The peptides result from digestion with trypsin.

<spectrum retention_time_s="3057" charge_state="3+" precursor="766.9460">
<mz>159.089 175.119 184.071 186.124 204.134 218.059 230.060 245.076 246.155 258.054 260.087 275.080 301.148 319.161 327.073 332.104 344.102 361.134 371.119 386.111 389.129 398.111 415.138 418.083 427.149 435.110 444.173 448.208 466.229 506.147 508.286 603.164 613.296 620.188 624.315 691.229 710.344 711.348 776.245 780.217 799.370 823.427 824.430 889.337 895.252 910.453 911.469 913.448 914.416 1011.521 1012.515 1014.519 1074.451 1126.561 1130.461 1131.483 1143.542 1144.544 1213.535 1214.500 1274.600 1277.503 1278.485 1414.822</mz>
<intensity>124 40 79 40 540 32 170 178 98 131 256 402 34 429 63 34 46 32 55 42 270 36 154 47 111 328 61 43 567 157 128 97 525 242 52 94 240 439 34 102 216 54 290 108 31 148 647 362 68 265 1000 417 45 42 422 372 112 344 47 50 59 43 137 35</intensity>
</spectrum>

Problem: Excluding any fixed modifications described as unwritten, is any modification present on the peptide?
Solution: Yes, report carbamidomethylation on C1, carbamidomethylation on C3, carbamidomethylation on C6, oxidation on M9, carbamidomethylation on C11 and deamidation on N16.

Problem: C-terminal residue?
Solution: Lysine, i.e. K.

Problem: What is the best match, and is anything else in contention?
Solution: C[Carbamidomethyl]NC[Carbamidomethyl]ANC[Carbamidomethyl]NQM[Oxidation]GC[Carbamidomethyl]NWFFN[Deamidated]GK [99%]

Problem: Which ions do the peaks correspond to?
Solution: 204.134 y_2; 319.161 y_3; 466.229 y_4; 613.296 y_5; 799.370 y_6; 1130.461 y_9; 1277.503 y_10; 275.080 b_2; 435.110 b_3; 506.147 b_4; 620.188 b_5; 780.217 b_6; 186.124 y_2-18; 301.148 y_3-18; 258.054 b_2-17; 418.083 b_3-17; 603.164 b_5-17; 332.104 internal-GC[Carbamidomethyl]N; 159.089 immonium W